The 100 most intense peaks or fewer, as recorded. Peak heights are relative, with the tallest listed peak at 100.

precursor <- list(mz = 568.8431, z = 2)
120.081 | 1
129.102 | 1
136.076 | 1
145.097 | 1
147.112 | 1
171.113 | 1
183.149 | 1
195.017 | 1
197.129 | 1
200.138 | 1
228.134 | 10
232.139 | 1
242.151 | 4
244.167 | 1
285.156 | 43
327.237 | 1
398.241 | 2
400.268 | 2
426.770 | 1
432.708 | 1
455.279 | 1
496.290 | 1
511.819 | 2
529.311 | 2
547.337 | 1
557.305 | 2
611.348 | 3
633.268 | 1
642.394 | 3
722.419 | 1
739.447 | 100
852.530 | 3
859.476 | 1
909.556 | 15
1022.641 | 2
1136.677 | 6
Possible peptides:
1) NIKAVPNVGPK (prob. 0.90)
PTMs: none; Molecular formula: C51H89N15O14; Calculated monoisotopic mass: 1135.6713 Da; Intensity explained: 19%; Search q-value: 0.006; Measured neutral mass: 1135.672 Da; Residues the ladder does not order: K3-V5, P6-G9
Fragment annotation:
147.112,y1
244.167,y2
611.348,y6
909.556,y9
455.279,y9++
1022.641,y10
511.819,y10++
228.134,b2
129.102,y1-H2O
200.138,a2
1136.677,precursor

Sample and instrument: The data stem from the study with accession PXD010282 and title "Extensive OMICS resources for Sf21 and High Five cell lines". The study's record names Spodoptera frugiperda and Trichoplusia ni. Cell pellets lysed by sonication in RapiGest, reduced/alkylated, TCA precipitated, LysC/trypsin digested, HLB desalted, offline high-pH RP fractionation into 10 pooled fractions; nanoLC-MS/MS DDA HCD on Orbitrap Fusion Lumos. The sample: strain: High Five; material: cells; extract: tryptic peptides, high pH reversed-phase prefractionated; method: MaxQuant Andromeda peak list, HCD FTMS. Digestion of the proteins employed trypsin. Multiply charged fragments may be listed at their singly charged m/z, since the data were charge-deconvoluted.